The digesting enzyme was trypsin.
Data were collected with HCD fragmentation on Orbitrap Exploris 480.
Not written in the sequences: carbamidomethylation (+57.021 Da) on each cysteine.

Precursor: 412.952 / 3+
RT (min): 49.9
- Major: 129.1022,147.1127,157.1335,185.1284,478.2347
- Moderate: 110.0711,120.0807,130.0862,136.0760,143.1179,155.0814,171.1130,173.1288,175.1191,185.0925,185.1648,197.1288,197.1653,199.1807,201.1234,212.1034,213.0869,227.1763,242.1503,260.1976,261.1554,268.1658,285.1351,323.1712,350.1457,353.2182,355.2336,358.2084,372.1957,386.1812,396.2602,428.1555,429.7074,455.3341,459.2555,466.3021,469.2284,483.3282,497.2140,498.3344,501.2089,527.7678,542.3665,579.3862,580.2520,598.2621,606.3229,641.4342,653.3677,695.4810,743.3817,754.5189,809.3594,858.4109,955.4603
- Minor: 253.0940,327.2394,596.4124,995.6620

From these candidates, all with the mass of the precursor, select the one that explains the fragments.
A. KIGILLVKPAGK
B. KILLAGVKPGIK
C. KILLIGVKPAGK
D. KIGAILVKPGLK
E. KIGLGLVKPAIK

The answer is D. How many b and y ions match? 3 for A, 8 for B, 3 for C, 10 for D and 4 for E.

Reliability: almost certain
Fragment annotation: y1-H2O+ at 129.1022; y1-NH3+ at 130.0862; y1+ at 147.1127; y2+ at 260.1976; b4-NH3+ at 353.2182; y4-H2O+ at 396.2602; a5+ at 455.3341; b5-NH3+ at 466.3021; b5+ at 483.3282; y10++ at 498.3344; y5+ at 542.3665; b6-NH3+ at 579.3862; b6+ at 596.4124; y6+ at 641.4342; b7+ at 695.4810; y7+ at 754.5189; y10+ at 995.6620